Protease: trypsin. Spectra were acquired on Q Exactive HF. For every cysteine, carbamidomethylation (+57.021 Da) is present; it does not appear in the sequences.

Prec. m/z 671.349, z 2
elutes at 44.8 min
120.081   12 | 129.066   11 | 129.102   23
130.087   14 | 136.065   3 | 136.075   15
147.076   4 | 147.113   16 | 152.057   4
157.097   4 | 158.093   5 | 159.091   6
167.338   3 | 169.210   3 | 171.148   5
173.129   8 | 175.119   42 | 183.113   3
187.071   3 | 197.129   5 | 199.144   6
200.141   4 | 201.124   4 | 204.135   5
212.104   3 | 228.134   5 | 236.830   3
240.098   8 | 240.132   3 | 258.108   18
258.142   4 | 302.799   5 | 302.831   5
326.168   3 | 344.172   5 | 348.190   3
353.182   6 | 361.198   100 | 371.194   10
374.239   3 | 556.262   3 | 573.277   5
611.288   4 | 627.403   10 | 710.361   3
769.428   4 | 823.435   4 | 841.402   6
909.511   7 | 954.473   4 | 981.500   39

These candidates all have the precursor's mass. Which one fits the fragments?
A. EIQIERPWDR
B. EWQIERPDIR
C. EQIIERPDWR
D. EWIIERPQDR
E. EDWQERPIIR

Select C (EQIIERPDWR). The counts of b and y ions that match are 4 for A, 1 for B, 6 for C, 1 for D and 1 for E.

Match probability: 99%
Ions assigned:
| m/z | ion |
|---|---|
| 361.198 | y2 |
| 175.119 | y1 |
| 981.500 | b8 |
| 258.108 | b2 |
| 371.194 | b3 |
| 240.098 | b2-H2O |
| 353.182 | b3-H2O |
| 841.402 | y6-NH3 |
| 159.091 | imm. W |
| 344.172 | y2-NH3 |
| 573.277 | y4 |
| 158.093 | y1-NH3 |
| 954.473 | y7-NH3 |